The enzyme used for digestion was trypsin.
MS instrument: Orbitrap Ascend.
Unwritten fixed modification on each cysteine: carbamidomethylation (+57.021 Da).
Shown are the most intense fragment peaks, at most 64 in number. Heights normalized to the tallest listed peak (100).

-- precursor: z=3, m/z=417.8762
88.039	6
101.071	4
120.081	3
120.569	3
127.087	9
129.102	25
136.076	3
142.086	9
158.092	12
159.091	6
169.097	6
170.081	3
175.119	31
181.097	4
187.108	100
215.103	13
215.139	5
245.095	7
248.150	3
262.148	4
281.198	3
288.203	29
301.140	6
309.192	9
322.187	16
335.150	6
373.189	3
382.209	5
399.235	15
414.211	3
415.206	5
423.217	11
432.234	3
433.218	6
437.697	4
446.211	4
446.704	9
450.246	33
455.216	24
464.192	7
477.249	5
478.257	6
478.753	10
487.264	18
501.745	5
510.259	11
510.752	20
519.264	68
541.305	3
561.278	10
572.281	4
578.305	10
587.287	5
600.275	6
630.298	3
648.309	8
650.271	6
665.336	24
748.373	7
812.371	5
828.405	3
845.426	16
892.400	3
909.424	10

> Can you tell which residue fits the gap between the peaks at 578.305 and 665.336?
The step is 87.031; serine (S) has residue mass 87.032 and matches it.

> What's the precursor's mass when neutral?
Evaluating 3 × (m/z − 1.00728) gives 1250.607 Da.

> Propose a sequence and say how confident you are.
  DVKPM[+15.9949]SQQFR, probability 99%

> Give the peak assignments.
ion	m/z
a1	88.039
immonium Q	101.071
immonium F	120.081
y1-17	158.092
y1	175.119
a2	187.108
b2	215.103
int. PM[+15.9949]	245.095
y2	322.187
int. KPM[+15.9949]	373.189
y7-64^2+	423.217
y3-18	432.234
y3-17	433.218
y7-18^2+	446.211
y7-17^2+	446.704
y3	450.246
y7^2+	455.216
y8-64^2+	487.264
y8-18^2+	510.259
y8-17^2+	510.752
y8^2+	519.264
y4-17	561.278
y4	578.305
b5	587.287
y5-17	648.309
y5	665.336
y6-64	748.373
y6	812.371
y7-64	845.426
y7-17	892.400
y7	909.424

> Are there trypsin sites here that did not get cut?
No.